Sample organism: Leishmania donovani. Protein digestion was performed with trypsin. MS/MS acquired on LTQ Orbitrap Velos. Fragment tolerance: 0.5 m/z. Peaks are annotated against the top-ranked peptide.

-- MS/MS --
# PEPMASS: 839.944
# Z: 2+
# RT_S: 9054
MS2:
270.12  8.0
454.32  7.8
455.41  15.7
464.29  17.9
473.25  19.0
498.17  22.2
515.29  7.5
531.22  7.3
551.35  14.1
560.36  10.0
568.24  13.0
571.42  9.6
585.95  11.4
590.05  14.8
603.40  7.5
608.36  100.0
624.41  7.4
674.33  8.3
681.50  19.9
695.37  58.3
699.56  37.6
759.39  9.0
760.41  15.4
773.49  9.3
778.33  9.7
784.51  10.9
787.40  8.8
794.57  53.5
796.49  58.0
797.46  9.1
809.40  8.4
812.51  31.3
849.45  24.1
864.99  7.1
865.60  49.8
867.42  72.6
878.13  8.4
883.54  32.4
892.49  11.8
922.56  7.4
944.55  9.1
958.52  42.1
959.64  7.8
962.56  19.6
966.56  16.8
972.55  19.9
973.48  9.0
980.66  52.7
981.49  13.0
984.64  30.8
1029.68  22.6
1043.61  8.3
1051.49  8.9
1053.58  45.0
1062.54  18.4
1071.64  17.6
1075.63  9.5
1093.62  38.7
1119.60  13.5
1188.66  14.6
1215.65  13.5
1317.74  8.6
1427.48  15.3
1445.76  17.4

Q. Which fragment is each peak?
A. y4 (464.29), b4 (473.25), y5 (551.35), y6 (608.36), b6-H2O (681.50), y7 (695.37), b6 (699.56), a7 (784.51), b7-H2O (794.57), y8 (796.49), y8 iso1 (797.46), b7 (812.51), y9-H2O (849.45), b8-H2O (865.60), y9 (867.42), b8 (883.54), y10-H2O (962.56), b9-H2O (966.56), y10 (980.66), y10 iso1 (981.49), b9 (984.64), a10 (1043.61), b10-H2O (1053.58), b10 (1071.64), y11-H2O (1075.63), y11 (1093.62), y12-H2O (1188.66), b12 (1215.65), y13-H2O (1317.74), b14 (1445.76)

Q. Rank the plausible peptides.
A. TIEEIILATSGSTESK
Certainty: firm, 99%

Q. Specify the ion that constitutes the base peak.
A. m/z 608.36 corresponds to y6, i.e. the last 6 residues (GSTESK), charge 1+.

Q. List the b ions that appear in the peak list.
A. b4, b6, b7, b8, b9, b10, b12 and b14.

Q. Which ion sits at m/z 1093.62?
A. That peak, m/z 1093.62, is y11: the last 11 residues (ILATSGSTESK), charge 1+.

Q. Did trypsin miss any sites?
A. None present.